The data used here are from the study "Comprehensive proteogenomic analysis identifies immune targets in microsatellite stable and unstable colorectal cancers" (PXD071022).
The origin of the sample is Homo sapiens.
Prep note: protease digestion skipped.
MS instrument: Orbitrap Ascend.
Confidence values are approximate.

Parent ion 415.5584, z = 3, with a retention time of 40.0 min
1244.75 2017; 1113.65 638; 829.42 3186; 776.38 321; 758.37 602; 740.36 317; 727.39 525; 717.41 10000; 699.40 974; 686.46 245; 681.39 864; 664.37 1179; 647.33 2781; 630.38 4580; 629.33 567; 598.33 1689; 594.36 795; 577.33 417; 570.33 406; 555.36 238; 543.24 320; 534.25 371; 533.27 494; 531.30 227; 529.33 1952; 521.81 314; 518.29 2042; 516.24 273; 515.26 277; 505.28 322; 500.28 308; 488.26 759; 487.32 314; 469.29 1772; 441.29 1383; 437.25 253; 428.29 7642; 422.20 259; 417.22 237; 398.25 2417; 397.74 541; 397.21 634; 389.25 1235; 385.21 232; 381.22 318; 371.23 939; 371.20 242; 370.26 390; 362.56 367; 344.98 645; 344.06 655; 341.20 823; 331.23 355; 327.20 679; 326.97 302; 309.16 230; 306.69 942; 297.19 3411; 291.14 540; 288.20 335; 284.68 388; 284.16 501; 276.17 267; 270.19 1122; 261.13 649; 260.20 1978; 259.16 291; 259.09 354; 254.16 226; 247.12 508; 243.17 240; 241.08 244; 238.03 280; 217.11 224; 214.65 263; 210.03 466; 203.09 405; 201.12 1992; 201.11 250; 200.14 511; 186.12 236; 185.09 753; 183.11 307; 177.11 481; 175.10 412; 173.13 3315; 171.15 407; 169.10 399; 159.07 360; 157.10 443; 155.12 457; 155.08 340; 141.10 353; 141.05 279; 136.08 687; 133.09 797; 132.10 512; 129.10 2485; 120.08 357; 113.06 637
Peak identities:
ion	m/z
y1	132.10
y2	288.20
y3	389.25
y4	518.29
y5	647.33
y6	776.38
b2	270.19
b3	398.25
b4	469.29
b5	598.33
y3-H2O^2	186.12
y4-H2O	500.28
y5-H2O	629.33
y6-H2O	758.37
y7-H2O	829.42
b3-NH3	381.22
a3	370.26
a4	441.29
a5	570.33
int. EETR	516.24
Match: RLQAEEETRL
Match confidence: 99%
Theoretical neutral mass: 1243.6521 Da
Error: +1.0 ppm
Intensity explained: 23%
Bond coverage: 8 of 9
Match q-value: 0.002
Species: Homo sapiens
Neutral mass: 1243.653 Da
Order taken from the database: R1-L2